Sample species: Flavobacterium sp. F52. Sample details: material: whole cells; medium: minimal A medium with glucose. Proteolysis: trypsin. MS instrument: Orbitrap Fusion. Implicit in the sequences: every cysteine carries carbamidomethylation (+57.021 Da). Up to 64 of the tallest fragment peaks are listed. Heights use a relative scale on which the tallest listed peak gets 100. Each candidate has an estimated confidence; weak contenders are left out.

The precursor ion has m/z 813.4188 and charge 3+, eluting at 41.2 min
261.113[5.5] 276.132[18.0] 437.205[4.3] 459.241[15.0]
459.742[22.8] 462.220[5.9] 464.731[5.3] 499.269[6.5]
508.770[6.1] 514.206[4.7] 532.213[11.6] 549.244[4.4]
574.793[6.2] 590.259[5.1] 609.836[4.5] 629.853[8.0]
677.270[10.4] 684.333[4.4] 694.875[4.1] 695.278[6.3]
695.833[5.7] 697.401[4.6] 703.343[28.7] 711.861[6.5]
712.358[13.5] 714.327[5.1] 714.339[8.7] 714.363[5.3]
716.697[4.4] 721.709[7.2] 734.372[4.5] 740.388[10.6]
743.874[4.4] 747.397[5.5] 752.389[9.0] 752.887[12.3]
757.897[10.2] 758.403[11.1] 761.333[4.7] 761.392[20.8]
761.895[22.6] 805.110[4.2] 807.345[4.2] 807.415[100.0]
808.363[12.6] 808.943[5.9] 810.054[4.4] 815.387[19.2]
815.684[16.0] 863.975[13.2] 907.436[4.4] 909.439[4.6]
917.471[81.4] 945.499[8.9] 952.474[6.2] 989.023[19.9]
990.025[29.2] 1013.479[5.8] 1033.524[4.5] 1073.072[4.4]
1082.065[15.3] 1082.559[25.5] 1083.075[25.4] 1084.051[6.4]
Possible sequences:
#1 QFWSYLVQQNKVPSPDNFIK	0.90
Modifications: none; Molecular formula: C115H168N28O31; Matched intensity: 62%; Cleavages seen: 8 of 19; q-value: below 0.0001
Peak assignments:
m/z 276.132: b2
m/z 459.241: y8 2+
m/z 462.220: b3
m/z 508.770: y9 2+
m/z 532.213: b4-NH3
m/z 549.244: b4
m/z 629.853: y11 2+
m/z 695.278: b5-NH3
m/z 703.343: b11-NH3 2+
m/z 711.861: b11 2+
m/z 721.709: y18 3+
m/z 752.389: b12-H2O 2+
m/z 752.887: b12-NH3 2+
m/z 757.897: y13 2+
m/z 758.403: y13 2+ 13C
m/z 761.392: b12 2+
m/z 761.895: b12 2+ 13C
m/z 807.415: p-H2O 3+
m/z 808.363: b6-NH3
m/z 863.975: y15 2+
m/z 907.436: b7-NH3
m/z 917.471: y8
m/z 945.499: y16 2+
m/z 989.023: y17 2+
m/z 1073.072: y18-H2O 2+
m/z 1082.065: y18 2+
m/z 1082.559: y18 2+ 13C